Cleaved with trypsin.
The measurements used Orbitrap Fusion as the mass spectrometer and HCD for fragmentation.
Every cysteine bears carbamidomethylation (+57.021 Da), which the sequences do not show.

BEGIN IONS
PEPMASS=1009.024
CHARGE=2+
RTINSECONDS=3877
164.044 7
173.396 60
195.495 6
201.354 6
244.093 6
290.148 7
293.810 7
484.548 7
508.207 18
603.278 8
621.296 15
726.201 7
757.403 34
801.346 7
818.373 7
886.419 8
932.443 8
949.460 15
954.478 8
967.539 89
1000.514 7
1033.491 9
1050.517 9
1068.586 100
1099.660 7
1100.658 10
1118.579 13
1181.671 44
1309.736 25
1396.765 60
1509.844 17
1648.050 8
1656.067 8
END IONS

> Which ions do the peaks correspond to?
290.148	y2+ +DR
757.403	y6+
967.539	y8+ +PL
1068.586	y9+ +T
1181.671	y10+ +I
1309.736	y11+ +Q
1396.765	y12+ +S
1509.844	y13+ +L
508.207	b4+
621.296	b5+ +L
949.460	b8+ +SQI
1050.517	b9+ +T
603.278	b5-H2O+
818.373	b7-H2O+
932.443	b8-NH3+
1033.491	b9-NH3+
1000.514	prec-NH3++
244.093	int. NE

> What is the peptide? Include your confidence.
1. TYNELSQITPLPIAWDR (firm)